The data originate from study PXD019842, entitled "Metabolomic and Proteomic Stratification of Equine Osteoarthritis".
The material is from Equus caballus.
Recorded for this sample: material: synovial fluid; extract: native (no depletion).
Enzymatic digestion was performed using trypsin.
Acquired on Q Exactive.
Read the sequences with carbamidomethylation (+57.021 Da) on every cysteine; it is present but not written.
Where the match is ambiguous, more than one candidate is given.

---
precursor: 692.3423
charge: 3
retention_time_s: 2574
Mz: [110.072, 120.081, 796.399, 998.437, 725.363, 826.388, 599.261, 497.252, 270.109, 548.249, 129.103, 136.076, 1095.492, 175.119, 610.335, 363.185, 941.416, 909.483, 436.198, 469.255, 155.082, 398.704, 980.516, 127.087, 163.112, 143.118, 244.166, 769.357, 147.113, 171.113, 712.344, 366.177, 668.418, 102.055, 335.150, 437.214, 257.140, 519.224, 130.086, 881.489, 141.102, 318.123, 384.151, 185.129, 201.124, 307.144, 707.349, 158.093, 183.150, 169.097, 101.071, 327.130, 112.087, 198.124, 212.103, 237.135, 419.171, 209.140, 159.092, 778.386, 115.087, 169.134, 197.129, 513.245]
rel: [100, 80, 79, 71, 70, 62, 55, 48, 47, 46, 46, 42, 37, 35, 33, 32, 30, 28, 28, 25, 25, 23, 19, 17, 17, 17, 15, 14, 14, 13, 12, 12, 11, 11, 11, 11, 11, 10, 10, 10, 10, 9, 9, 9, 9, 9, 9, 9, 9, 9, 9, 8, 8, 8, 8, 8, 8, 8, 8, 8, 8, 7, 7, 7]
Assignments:
m/z 175.119: y1
m/z 335.150: y2
m/z 436.198: y3
m/z 599.261: y4
m/z 712.344: y5
m/z 826.388: y7
m/z 941.416: y8
m/z 998.437: y9
m/z 1095.492: y10
m/z 548.249: y10(2+)
m/z 497.252: b4
m/z 610.335: b5
m/z 725.363: b6
m/z 363.185: b6(2+)
m/z 796.399: b7
m/z 398.704: b7(2+)
m/z 909.483: b8
m/z 980.516: b9
m/z 158.093: y1-NH3
m/z 318.123: y2-NH3
m/z 419.171: y3-NH3
m/z 707.349: b6-H2O
m/z 778.386: b7-H2O
m/z 185.129: a2
m/z 469.255: a4
m/z 881.489: a8
m/z 127.087: PG-CO internal
m/z 141.102: AP-CO internal
m/z 143.118: GL-CO internal
m/z 155.082: PG internal
m/z 169.097: AP internal
m/z 171.113: GL internal
m/z 270.109: PGD internal
m/z 327.130: PGDG internal
m/z 366.177: HLD internal
m/z 384.151: PGDGG internal
m/z 437.214: HLDA internal
m/z 513.245: FHLD internal
m/z 110.072: Imm-H
m/z 112.087: Imm-R-NH3
m/z 120.081: Imm-F
m/z 136.076: Imm-Y
Hits:
- [Delta:H(2)C(2)]-VSFHLDALAPGDGGLYTCR [85%]
- another sequence or form [15%]
Theoretical neutral mass: 2073.9942 Da
Backbone bonds with an ion: 14 of 18
From protein: Alpha-1-B glycoprotein (A1BG, F6VJR6)
Position in protein: 265-283
Precursor neutral mass: 2074.005 Da
Residues the ladder does not order: V1-H4